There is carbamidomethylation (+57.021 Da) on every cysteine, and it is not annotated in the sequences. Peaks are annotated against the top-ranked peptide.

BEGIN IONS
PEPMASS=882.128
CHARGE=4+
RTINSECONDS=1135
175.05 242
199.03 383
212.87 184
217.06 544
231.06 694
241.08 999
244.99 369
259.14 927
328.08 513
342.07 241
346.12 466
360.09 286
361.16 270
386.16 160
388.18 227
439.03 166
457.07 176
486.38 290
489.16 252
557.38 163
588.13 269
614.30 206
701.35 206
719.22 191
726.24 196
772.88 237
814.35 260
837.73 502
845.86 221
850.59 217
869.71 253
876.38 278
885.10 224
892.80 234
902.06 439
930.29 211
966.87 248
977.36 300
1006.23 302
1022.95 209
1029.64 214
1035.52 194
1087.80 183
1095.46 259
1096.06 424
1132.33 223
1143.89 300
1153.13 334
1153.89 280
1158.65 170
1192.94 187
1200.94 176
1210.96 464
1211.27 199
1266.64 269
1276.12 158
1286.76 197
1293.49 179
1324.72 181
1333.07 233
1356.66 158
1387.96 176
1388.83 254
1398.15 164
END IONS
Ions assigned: {"y1": 175.05, "y3": 360.09, "y4": 489.16, "y4++": 244.99, "y5": 588.13, "y6": 701.35, "y7": 814.35, "y9": 1029.64, "y10": 1158.65, "y11": 1286.76, "y13++": 772.88, "y14++": 837.73, "y15++": 902.06, "y16++": 966.87, "y18++": 1095.46, "y19++": 1153.13, "y20++": 1210.96, "y21+++": 850.59, "y22++": 1333.07, "b2": 259.14, "b3": 346.12, "b8": 977.36, "b22++": 1356.66, "y3-H2O": 342.07, "b2-H2O": 241.08, "b3-H2O": 328.08, "b4-H2O": 457.07, "a2": 231.06}
Candidates, best first:
1. EESEEEEDEDDEEEEEEEKEKSLIVEGKR: very high
Theoretical neutral mass: 3524.4809 Da; Explained intensity: 54%; Backbone bonds with an ion: 20 of 28; Measured neutral mass: 3524.483 Da

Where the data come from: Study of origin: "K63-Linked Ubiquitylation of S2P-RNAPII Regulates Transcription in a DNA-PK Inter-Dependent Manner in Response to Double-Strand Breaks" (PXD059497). The sample derives from Homo sapiens. Sample details: strain: U2OS; material: cell lysate immunoprecipitate; treatment: neocarzinostatin; time: 2 h; antibody: control IgG; extract: immunoprecipitation, on-bead digestion. Protease for the digest: trypsin. Tandem mass spectra were obtained on Orbitrap Fusion Lumos by means of HCD fragmentation. Fragment m/z values are accurate only to about 0.5.